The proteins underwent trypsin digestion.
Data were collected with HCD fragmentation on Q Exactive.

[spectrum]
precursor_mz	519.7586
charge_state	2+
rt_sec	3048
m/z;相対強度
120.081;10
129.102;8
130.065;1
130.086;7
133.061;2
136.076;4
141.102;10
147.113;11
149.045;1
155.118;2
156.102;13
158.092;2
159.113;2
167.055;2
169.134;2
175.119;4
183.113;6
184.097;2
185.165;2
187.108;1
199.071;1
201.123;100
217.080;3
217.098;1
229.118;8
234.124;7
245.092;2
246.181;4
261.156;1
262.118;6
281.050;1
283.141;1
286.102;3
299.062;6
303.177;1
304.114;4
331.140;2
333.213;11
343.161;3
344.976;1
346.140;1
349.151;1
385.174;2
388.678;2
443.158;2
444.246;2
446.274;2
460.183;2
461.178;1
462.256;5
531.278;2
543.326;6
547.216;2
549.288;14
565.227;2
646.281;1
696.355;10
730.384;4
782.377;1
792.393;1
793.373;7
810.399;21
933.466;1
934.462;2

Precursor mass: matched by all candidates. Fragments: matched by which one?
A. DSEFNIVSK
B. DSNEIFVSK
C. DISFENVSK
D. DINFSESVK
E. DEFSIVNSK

D. Matches among the b and y ions: 2 for A, 2 for B, 4 for C, 9 for D and 1 for E.

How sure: 99%
Fragment annotation: imm(F) at 120.081, y1-H2O at 129.102, y1-NH3 at 130.086, y1 at 147.113, int. SV-CO at 159.113, int. SV at 187.108, int. SE-H2O at 199.071, a2 at 201.123, int. SE at 217.080, b2 at 229.118, int. NF-CO at 234.124, y2 at 246.181, int. NF at 262.118, int. SES-H2O at 286.102, int. SES at 304.114, int. NFS-H2O at 331.140, y3 at 333.213, b3 at 343.161, int. NFS at 349.151, y4-H2O at 444.246, y4 at 462.256, y5-H2O at 531.278, y5 at 549.288, y6 at 696.355, y7-H2O at 792.393, y7-NH3 at 793.373, y7 at 810.399